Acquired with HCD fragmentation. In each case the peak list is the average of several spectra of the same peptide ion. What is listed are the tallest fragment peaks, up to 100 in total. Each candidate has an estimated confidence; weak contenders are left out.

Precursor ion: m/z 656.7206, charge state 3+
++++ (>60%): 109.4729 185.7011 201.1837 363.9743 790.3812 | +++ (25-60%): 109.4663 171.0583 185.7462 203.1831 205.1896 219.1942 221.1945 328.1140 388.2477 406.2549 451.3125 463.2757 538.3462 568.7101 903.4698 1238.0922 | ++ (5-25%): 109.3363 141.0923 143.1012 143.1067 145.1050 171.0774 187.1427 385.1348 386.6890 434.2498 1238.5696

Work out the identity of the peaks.
b(5) 790.3812 | y(1) 451.3125 | y(2) 538.3462 | b(1) 406.2549 | b(6) 903.4698 | b(2) 463.2757 | PDD internal 328.1140 | GPDD internal 385.1348

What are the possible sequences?
(+304.21)-TGPDDLISTLLSK(+304.21) (confident)